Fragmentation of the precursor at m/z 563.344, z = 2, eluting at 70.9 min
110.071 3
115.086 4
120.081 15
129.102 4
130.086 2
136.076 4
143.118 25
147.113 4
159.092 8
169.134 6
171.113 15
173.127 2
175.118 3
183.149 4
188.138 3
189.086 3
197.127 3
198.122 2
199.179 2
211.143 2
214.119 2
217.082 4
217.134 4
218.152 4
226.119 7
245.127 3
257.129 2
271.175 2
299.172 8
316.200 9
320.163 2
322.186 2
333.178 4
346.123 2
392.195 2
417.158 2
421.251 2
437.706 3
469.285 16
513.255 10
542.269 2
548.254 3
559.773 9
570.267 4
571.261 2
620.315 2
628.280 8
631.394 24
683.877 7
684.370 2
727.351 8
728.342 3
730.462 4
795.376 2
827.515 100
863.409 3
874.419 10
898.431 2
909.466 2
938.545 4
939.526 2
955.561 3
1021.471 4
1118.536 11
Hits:
- GLQPVPIVFR	very high, 99%
Calculated monoisotopic mass: 1124.6706 Da
Protein: Pyruvate dehydrogenase E1 component subunit beta, mitochondrial (Pdhb, Q9D051)
Position in protein: 136-145
Residues whose order the peaks leave open: G1-L2, P6-I7
Matched peaks:
120.081: imm. F
143.118: a2
169.134: int PV-CO
171.113: b2
175.118: y1
183.149: int PI-CO
197.127: int PV
198.122: int QP-CO
211.143: int PI
226.119: int QP
271.175: a3
299.172: b3
316.200: y5(2+)
322.186: y2
421.251: y3
631.394: y5
730.462: y6
827.515: y7
938.545: y8-NH3

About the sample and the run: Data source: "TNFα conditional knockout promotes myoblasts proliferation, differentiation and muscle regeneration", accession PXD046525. Sample: Mus musculus. Sample details: material: primary myoblasts; genotype: floxed control (Tnf flox); time: 2 days differentiation; extract: cytoplasmic protein fraction. Protein cleavage by trypsin. Instrument: Orbitrap Exploris 480; fragmentation: HCD.